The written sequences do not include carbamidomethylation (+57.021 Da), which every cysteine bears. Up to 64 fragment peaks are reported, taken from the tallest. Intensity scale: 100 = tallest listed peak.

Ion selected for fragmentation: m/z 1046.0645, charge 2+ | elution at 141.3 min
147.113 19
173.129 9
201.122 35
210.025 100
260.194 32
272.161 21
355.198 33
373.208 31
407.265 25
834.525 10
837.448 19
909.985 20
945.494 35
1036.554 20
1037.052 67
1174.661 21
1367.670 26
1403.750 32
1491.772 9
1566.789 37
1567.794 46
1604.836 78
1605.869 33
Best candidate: SLATLNSTQQPDRTGLFLK as its M+1 isotope
ID confidence: 0.90
Mods: none; Molecular formula: C91H152N26O30; Monoisotopic mass: 2089.1168 Da; Intensity explained: 64%; Residues the ladder does not order: S1-L2, N6-S7, T8-Q9, Q10-D12, R13-L16
Peak assignments: 1604.84: y14; 1037.05: parent-NH3++; 201.12: b2; 945.49: y17++; 355.20: b4-H2O; 260.19: y2; 1403.75: y12; 373.21: b4; 407.27: y3; 1174.66: y10; 272.16: b3; 1036.55: parent-H2O++; 909.99: y16++; 147.11: y1; 834.53: y7; 173.13: a2

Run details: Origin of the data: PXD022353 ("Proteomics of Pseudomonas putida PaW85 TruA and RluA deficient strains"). The sample derives from Pseudomonas putida KT2440. enzyme=trypsin. Tandem mass spectra were obtained on LTQ Orbitrap XL.